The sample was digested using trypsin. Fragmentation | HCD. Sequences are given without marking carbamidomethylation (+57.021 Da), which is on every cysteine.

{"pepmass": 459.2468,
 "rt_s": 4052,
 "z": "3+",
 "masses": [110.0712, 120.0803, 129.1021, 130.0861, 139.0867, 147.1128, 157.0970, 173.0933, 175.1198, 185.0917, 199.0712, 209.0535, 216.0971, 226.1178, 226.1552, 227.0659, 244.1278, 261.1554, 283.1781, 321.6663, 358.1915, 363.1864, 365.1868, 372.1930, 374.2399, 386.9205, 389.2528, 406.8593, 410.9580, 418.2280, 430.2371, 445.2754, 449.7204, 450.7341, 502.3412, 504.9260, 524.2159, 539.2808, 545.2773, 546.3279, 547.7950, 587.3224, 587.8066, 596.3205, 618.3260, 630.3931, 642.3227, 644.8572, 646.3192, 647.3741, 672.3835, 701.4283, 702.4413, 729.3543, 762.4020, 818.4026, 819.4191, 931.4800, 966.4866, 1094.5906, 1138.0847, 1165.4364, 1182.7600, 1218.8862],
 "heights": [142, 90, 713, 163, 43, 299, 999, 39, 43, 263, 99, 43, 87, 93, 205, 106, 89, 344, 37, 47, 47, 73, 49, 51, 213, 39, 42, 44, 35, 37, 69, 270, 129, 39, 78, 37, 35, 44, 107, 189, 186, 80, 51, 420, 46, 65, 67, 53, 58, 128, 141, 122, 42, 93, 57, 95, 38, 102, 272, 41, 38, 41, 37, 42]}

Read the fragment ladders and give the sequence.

The precursor at m/z 459.2468 with charge 3+ has a neutral mass of 1374.719 Da.

With water plus a proton (19.018) as the starting point, the y ladder from the C-terminus reads:
y1 147.1128: +128.0950 = K
y2 261.1554: +114.0426 = N
y3 374.2399: +113.0845 = L/I
y4 445.2754: +71.0355 = A
y5 546.3279: +101.0525 = T
y6 647.3741: +101.0462 = T
y7 762.4020: +115.0279 = D
y9 966.4866: +204.0846 = maybe F + G; order not shown
y10 1094.5906: +128.1040 = K
Remaining mass between the last y ion and MH+: 281.14 = a gap, not read here

The b ladder begins at 1.007 (a proton) and is read from the N-terminus:
b2 185.0917: +184.0844 = maybe P + S; order not shown
b? 729.3543: +544.2626 = a gap, not read here

Across the two ladders, b 185.0917 to the complement of y 1094.5906: 97.05 = P

That gives <184.0844>PK<204.0846>DTTALNK; these steps do not settle the rest. Read L as L or I.

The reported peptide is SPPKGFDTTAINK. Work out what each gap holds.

184.0844 Da is SP, whose residues add up to 184.085.
204.0846 Da is GF, whose residues add up to 204.090.
The peptide's calculated mass is 1374.714 Da.

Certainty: 0.99
Explained peaks:
157.0970  a2
129.1021  y1-H2O
596.3205  y11++
261.1554  y2
147.1128  y1
966.4866  y9
445.2754  y4
185.0917  b2
374.2399  y3
226.1552  int PK
546.3279  y5
547.7950  y10++
130.0861  y1-NH3
647.3741  y6
729.3543  b7
120.0803  imm. F
244.1278  y2-NH3
587.3224  y11-H2O++
430.2371  y12+++
642.3227  int PPKGFD
646.3192  int PKGFDT
762.4020  y7
644.8572  y12++
587.8066  y11-NH3++
365.1868  b7++
539.2808  y10-NH3++
1094.5906  y10
173.0933  int TA
283.1781  int PKG